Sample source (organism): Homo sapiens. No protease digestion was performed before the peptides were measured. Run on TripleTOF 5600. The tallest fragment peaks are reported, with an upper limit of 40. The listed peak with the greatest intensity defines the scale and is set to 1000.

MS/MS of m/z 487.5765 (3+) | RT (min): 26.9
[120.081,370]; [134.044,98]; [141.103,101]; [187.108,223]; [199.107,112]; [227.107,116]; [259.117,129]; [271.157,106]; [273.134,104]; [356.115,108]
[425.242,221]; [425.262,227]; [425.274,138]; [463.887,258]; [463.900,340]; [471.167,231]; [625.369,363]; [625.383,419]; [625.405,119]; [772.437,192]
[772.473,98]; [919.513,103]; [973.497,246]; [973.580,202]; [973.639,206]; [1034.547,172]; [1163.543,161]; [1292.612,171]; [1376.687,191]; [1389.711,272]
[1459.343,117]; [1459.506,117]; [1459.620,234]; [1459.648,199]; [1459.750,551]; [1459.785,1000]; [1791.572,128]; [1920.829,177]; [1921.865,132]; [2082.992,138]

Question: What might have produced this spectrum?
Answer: APEEDFFSIHIR [confident]

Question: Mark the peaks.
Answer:
- immonium F, 120.08
- a2, 141.10
- y3, 425.26
- y11³⁺, 463.90
- y5, 625.38
- y6, 772.44
- y7, 919.51
- y8, 1034.55
- y10, 1292.61